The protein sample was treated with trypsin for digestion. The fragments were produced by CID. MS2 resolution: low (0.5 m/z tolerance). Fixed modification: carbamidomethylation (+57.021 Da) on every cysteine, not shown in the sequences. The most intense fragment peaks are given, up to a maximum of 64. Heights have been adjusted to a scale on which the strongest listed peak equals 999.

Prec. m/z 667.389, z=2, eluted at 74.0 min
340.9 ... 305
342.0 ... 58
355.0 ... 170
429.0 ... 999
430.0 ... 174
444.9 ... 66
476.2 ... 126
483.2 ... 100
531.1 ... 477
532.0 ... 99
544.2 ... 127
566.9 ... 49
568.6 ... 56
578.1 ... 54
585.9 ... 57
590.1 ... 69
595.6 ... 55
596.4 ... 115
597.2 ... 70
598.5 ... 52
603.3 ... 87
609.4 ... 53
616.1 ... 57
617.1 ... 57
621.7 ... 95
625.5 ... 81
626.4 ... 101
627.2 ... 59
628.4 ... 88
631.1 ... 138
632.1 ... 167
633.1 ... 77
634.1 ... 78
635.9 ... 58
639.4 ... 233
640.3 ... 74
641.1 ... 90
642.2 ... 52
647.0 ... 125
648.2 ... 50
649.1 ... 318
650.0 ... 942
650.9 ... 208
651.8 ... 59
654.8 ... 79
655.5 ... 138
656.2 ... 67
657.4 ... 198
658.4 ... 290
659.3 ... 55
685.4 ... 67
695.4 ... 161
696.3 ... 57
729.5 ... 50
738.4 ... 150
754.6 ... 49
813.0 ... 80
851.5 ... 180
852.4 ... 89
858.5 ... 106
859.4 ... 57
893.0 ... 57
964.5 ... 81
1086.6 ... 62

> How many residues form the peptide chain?
A total of 13 residues.

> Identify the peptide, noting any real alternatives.
GALGALLVYDITK, high, 99%

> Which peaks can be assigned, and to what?
ion	m/z
p-H2O²⁺	658.4
y5	639.4
y7	851.5
b8	695.4
y6	738.4
y4	476.2
b7	596.4
b9	858.5
b6	483.2
y7 iso1	852.4
y11²⁺	603.3
y8	964.5
y5 iso1	640.3
b11	1086.6
b9 iso1	859.4
b8 iso1	696.3